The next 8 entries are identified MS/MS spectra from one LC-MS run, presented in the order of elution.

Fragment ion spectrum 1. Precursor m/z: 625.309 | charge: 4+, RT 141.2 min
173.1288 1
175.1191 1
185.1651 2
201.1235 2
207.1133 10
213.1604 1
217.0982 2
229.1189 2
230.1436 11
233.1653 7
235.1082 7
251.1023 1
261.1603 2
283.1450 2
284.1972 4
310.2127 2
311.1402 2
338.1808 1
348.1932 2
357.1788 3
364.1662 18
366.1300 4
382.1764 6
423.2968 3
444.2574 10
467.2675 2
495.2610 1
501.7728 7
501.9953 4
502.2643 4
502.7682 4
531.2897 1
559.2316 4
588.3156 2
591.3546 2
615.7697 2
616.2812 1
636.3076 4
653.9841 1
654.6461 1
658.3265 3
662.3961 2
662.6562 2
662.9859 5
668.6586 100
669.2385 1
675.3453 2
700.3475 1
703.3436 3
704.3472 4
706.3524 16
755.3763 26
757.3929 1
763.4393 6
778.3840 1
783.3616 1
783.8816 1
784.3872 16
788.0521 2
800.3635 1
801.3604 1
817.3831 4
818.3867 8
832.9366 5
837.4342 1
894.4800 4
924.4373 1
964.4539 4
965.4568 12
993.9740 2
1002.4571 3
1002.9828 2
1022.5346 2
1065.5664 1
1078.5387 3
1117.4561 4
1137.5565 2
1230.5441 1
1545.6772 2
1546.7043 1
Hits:
1. FSFLPGGARSEMTDDLVTDARGR - 99%
Peak annotations: 175.1191 = y1, 230.1436 = y4++, 338.1808 = y6++, 444.2574 = y8++, 501.7728 = y9++, 783.3616 = y14++, 636.3076 = y18+++, 668.6586 = y19+++, 755.3763 = y21+++, 784.3872 = y22+++, 235.1082 = b2, 382.1764 = b3, 495.2610 = b4, 706.3524 = b7, 658.3265 = y6-NH3, 757.3929 = y7-NH3, 993.9740 = y19-NH3++, 217.0982 = b2-H2O, 364.1662 = b3-H2O, 207.1133 = a2, 467.2675 = a4, 173.1288 = int(VT-CO), 185.1651 = int(LV-CO), 201.1235 = int(VT), 213.1604 = int(LV), 233.1653 = int(FL-CO), 261.1603 = int(FL), 348.1932 = int(SFL)
Probable second peptide in the scan: LDQMTAMSLLK [z=2] - 229.1189 = b2, 357.1788 = b3, 591.3546 = y5, 662.3961 = y6, 763.4393 = y7, 894.4800 = y8, 1022.5346 = y9

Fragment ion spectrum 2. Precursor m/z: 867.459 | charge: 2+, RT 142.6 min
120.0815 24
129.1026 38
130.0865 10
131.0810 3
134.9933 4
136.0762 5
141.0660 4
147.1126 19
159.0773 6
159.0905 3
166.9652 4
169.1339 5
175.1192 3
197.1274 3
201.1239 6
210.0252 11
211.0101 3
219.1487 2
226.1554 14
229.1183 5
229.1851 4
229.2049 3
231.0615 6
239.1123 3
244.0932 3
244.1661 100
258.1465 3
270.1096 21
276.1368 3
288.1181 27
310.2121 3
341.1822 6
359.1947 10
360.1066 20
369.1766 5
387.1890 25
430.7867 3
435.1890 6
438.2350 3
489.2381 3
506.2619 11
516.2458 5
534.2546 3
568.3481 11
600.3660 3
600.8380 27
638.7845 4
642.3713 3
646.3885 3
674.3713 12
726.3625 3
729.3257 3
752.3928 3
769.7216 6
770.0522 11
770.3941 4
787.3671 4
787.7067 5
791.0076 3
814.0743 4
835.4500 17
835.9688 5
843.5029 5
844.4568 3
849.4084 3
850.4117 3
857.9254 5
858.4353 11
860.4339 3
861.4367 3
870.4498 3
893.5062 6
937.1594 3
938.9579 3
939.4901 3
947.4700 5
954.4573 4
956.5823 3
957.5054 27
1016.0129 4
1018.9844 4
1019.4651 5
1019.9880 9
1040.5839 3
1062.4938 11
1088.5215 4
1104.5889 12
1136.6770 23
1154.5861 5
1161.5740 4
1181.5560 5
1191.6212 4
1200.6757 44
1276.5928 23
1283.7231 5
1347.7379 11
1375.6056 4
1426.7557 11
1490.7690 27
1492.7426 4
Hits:
1. GTEVFPM[+15.9949]LGSVLKDPK - 99%
Peak annotations: 147.1126 = y1, 244.1661 = y2, 359.1947 = y3, 600.3660 = y5, 843.5029 = y8, 956.5823 = y9, 1200.6757 = y11, 600.8380 = y11++, 1347.7379 = y12, 674.3713 = y12++, 159.0773 = b2, 288.1181 = b3, 387.1890 = b4, 534.2546 = b5, 1490.7690 = b14, 129.1026 = y1-H2O, 130.0865 = y1-NH3, 226.1554 = y2-H2O, 341.1822 = y3-H2O, 1136.6770 = y11-CH4SO, 642.3713 = y12-CH4SO++, 141.0660 = b2-H2O, 270.1096 = b3-H2O, 369.1766 = b4-H2O, 516.2458 = b5-H2O, 1426.7557 = b14-CH4SO, 131.0810 = a2, 506.2619 = a5, 201.1239 = int(EV-CO), 229.1183 = int(EV), 258.1465 = int(LGS), 120.0815 = immonium F

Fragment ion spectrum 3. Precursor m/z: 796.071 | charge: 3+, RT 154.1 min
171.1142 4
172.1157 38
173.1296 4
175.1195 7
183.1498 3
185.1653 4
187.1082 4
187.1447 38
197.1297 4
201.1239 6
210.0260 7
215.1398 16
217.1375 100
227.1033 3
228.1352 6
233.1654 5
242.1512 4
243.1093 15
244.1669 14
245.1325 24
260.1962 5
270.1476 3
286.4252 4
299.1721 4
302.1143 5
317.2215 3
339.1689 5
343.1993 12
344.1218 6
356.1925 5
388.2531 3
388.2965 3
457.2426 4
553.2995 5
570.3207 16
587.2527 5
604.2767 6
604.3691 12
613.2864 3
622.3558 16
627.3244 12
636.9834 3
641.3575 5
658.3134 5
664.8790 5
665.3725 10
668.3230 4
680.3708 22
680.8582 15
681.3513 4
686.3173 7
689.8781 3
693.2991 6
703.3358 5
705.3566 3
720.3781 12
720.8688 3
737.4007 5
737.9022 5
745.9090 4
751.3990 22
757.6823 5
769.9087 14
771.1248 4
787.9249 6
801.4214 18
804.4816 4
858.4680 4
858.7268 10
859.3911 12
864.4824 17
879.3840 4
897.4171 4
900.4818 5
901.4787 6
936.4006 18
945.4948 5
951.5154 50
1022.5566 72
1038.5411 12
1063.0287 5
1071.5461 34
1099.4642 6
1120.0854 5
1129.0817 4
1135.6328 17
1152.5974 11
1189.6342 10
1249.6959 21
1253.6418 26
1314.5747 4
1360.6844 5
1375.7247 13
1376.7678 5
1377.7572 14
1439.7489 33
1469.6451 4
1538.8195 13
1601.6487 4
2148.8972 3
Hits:
1. MLGGNDFLVSVTNSM[+15.9949]TVSELKK - 90%
Peak annotations: 388.2965 = y3, 604.3691 = y5, 804.4816 = y7, 951.5154 = y8, 1038.5411 = y9, 1152.5974 = y10, 1253.6418 = y11, 627.3244 = y11++, 1439.7489 = y13, 720.3781 = y13++, 1538.8195 = y14, 769.9087 = y14++, 1071.5461 = y20++, 245.1325 = b2, 1063.0287 = y20-NH3++, 217.1375 = a2, 228.1352 = int(LGG), 344.1218 = int(GGND)

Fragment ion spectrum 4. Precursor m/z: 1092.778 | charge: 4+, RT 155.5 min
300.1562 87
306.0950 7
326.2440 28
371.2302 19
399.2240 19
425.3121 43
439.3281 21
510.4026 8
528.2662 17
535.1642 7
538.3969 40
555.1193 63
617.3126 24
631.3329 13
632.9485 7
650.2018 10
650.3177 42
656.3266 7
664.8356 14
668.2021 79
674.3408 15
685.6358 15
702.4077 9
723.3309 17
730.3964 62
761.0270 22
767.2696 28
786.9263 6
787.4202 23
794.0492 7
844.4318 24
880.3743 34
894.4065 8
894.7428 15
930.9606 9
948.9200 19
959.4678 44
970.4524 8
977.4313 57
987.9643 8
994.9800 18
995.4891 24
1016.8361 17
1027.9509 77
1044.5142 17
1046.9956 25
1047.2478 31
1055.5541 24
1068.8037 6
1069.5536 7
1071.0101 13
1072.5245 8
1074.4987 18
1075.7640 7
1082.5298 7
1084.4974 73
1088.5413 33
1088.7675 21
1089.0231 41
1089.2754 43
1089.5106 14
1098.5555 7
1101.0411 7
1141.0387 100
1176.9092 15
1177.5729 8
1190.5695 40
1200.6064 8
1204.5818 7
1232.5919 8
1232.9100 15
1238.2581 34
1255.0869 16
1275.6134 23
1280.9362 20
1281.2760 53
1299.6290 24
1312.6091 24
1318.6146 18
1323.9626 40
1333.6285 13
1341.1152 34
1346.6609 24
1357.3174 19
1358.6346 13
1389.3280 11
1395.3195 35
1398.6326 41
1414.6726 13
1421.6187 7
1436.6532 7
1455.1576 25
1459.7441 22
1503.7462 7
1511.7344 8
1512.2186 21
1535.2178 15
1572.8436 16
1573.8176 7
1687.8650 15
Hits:
1. AIDVEQGQTRTFLLDGDEVIITGHC[+57.0215]QGDGYRVGFGQC[+57.0215]AGK - 99%
Peak annotations: 1299.6290 = y12, 650.3177 = y12++, 1414.6726 = y13, 880.3743 = y16++, 948.9200 = y17++, 632.9485 = y17+++, 977.4313 = y18++, 1027.9509 = y19++, 685.6358 = y19+++, 1084.4974 = y20++, 723.3309 = y20+++, 1141.0387 = y21++, 761.0270 = y21+++, 1190.5695 = y22++, 794.0492 = y22+++, 1255.0869 = y23++, 1312.6091 = y24++, 1341.1152 = y25++, 894.4065 = y25+++, 1398.6326 = y26++, 1455.1576 = y27++, 970.4524 = y27+++, 1511.7344 = y28++, 1238.2581 = y34+++, 1280.9362 = y35+++, 1323.9626 = y36+++, 1395.3195 = y38+++, 300.1562 = b3, 399.2240 = b4, 528.2662 = b5, 656.3266 = b6, 1098.5555 = b10, 1346.6609 = b12, 1459.7441 = b13, 1572.8436 = b14, 786.9263 = b14++, 1687.8650 = b15, 844.4318 = b15++, 994.9800 = b18++, 1044.5142 = b19++, 1101.0411 = b20++, 1535.2178 = b28++, 664.8356 = b12-H2O++, 371.2302 = a4, 326.2440 = int(VII), 894.7428 = y25+++ iso1, 995.4891 = b18++ iso1, 1281.2760 = y35+++ iso1

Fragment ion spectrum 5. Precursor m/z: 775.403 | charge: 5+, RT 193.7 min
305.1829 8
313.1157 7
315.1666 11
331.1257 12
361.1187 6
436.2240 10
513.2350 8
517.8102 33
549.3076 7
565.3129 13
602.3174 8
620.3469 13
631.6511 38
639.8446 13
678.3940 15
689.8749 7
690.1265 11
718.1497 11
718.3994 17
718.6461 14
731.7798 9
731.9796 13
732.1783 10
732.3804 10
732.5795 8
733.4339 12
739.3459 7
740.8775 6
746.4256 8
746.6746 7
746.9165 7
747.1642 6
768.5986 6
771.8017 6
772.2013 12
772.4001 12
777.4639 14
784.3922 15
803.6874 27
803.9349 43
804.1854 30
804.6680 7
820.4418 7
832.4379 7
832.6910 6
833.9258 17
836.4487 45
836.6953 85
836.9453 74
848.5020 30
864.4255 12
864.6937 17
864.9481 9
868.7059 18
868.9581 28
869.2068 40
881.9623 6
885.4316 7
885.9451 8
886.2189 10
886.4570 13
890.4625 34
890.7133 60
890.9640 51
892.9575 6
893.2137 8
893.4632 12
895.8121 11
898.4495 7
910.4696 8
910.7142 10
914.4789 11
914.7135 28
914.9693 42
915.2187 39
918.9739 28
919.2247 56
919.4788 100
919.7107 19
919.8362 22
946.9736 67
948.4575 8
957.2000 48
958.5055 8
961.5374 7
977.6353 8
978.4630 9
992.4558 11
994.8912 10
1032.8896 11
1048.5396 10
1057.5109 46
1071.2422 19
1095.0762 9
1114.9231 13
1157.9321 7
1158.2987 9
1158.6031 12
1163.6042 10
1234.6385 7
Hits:
1. SLNSEMDNILANLRLPAKPEVSSDEDVQYRVITR - 99%
Peak annotations: 517.8102 = y8++, 639.8446 = y10++, 740.8775 = y12++, 784.3922 = y13++, 833.9258 = y14++, 898.4495 = y15++, 946.9736 = y16++, 631.6511 = y16+++, 1095.0762 = y19++, 895.8121 = y23+++, 957.2000 = y25+++, 994.8912 = y26+++, 1032.8896 = y27+++, 1071.2422 = y28+++, 1114.9231 = y29+++, 1157.9321 = y30+++, 315.1666 = b3, 513.2350 = b5-H2O, 771.8017 = precursor-H2O^5, 313.1157 = int(NSE-H2O), 331.1257 = int(NSE), 361.1187 = int(MDN)

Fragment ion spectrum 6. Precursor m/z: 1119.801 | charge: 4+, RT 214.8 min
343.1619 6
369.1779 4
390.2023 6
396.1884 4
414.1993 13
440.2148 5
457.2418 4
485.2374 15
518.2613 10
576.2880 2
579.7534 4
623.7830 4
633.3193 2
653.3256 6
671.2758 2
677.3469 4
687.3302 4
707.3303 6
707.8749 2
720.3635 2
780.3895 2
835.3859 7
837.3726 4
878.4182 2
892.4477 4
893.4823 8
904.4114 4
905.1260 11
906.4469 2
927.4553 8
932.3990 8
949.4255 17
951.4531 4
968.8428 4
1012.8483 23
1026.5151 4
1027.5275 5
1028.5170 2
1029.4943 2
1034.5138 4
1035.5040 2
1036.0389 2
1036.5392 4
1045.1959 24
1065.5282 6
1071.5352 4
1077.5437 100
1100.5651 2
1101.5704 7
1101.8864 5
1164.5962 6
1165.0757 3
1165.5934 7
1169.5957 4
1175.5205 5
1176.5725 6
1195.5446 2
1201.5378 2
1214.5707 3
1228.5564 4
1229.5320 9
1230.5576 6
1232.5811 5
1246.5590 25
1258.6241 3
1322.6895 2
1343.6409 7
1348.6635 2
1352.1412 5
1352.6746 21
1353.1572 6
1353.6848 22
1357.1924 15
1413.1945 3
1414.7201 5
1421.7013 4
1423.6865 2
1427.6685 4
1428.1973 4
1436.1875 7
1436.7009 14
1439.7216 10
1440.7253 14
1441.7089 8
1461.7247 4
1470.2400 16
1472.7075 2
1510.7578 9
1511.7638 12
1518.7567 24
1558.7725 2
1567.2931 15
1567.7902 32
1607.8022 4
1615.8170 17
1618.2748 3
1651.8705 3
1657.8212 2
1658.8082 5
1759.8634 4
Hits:
1. FIEWMQNPEAPPPPEPTWEEQQTSVLHLVGDNFRDTLK - 99%
Peak annotations: 893.4823 = y7, 1065.5282 = y9, 1164.5962 = y10, 1414.7201 = y12, 707.8749 = y12++, 1036.0389 = y18++, 1100.5651 = y19++, 1165.0757 = y20++, 1357.1924 = y23++, 905.1260 = y23+++, 1421.7013 = y24++, 1470.2400 = y25++, 1518.7567 = y26++, 1012.8483 = y26+++, 1567.2931 = y27++, 1045.1959 = y27+++, 1615.8170 = y28++, 1077.5437 = y28+++, 1176.5725 = y31+++, 390.2023 = b3, 576.2880 = b4, 707.3303 = b5, 835.3859 = b6, 949.4255 = b7, 1175.5205 = b9, 1246.5590 = b10, 1027.5275 = y18-NH3++, 1348.6635 = y23-NH3++, 1413.1945 = y24-NH3++, 1461.7247 = y25-NH3++, 1558.7725 = y27-NH3++, 932.3990 = b7-NH3, 1228.5564 = b10-H2O, 1229.5320 = b10-NH3, 518.2613 = int(PPPPE), 1036.5392 = y18++ iso1, 1165.5934 = y10 iso1, 1567.7902 = y27++ iso1

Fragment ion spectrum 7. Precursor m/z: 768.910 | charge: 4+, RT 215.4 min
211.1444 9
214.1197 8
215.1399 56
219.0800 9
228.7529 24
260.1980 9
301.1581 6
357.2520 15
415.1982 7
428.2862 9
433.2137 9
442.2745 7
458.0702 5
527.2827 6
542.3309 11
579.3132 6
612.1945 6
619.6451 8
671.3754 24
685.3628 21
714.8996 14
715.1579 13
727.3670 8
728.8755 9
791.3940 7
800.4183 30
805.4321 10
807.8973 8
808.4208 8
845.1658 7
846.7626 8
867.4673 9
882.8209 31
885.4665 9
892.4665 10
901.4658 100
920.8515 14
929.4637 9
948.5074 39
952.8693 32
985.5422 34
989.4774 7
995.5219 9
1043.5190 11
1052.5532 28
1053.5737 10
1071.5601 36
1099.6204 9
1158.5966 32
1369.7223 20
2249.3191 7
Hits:
1. TLMSPLGITRIFNNGADLSGITEENAPLK - 90%
Peak annotations: 260.1980 = y2, 357.2520 = y3, 428.2862 = y4, 542.3309 = y5, 671.3754 = y6, 800.4183 = y7, 901.4658 = y8, 1158.5966 = y11, 215.1399 = b2, 433.2137 = b4, 415.1982 = b4-H2O, 1053.5737 = b10-NH3, 892.4665 = b17-H2O++, 211.1444 = int(PL), 219.0800 = int(MS)

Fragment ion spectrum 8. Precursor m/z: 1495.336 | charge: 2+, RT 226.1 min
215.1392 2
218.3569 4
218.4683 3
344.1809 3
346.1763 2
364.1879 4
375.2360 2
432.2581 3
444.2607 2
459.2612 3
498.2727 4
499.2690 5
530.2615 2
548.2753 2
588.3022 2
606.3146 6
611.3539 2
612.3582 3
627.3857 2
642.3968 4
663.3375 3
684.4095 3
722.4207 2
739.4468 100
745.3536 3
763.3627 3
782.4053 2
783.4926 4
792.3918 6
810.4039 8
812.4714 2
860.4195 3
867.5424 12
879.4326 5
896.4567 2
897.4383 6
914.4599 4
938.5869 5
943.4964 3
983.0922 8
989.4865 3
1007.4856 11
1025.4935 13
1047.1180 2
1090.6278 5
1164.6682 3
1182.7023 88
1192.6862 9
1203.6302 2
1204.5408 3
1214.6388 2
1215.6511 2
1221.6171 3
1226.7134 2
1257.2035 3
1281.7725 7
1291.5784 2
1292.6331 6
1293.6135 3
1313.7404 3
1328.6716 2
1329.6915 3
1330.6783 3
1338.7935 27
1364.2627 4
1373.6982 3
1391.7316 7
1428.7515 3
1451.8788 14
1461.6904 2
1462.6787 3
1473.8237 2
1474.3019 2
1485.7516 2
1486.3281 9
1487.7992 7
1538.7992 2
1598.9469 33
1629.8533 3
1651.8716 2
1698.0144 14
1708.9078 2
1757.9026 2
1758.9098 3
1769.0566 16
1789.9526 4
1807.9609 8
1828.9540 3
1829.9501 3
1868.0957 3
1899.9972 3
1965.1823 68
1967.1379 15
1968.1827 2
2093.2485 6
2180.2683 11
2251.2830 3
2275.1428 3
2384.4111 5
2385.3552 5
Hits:
1. YVTLEGFSQPVAVFLGVPFAKPPLGSLR - 99%
Peak annotations: 375.2360 = y3, 432.2581 = y4, 642.3968 = y6, 739.4468 = y7, 867.5424 = y8, 938.5869 = y9, 1182.7023 = y11, 1281.7725 = y12, 1338.7935 = y13, 1451.8788 = y14, 1598.9469 = y15, 1698.0144 = y16, 1769.0566 = y17, 1965.1823 = y19, 983.0922 = y19++, 2093.2485 = y20, 1047.1180 = y20++, 2180.2683 = y21, 1090.6278 = y21++, 1192.6862 = y23++, 1257.2035 = y24++, 1313.7404 = y25++, 1364.2627 = y26++, 364.1879 = b3, 606.3146 = b5, 663.3375 = b6, 810.4039 = b7, 897.4383 = b8, 1025.4935 = b9, 1221.6171 = b11, 1391.7316 = b13, 1538.7992 = b14, 1651.8716 = b15, 1708.9078 = b16, 1807.9609 = b17, 722.4207 = y7-NH3, 346.1763 = b3-H2O, 459.2612 = b4-H2O, 588.3022 = b5-H2O, 792.3918 = b7-H2O, 879.4326 = b8-H2O, 1007.4856 = b9-H2O, 1373.6982 = b13-H2O, 1789.9526 = b17-H2O, 1214.6388 = b23-NH3++, 782.4053 = a7, 1486.3281 = precursor-H2O++, 215.1392 = int(TL), 344.1809 = int(TLE), 444.2607 = int(PFAK), 627.3857 = int(PVAVFL)

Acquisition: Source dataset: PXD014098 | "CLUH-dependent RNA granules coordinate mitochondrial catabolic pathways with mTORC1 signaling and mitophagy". Sample from Mus musculus. The study asks how the mRNA-binding protein CLUH organises mitochondrial metabolism in liver cells in response to nutrients. Label-free proteomics compared primary hepatocytes from liver-specific Cluh knockout mice and wild-type littermates, under basal glucose-rich medium and after 2 h of HBSS starvation. Experimental condition: material: primary hepatocytes; genotype: liver-specific Cluh knockout. Enzyme: trypsin. Mass spectrometer Q Exactive, fragmentation HCD.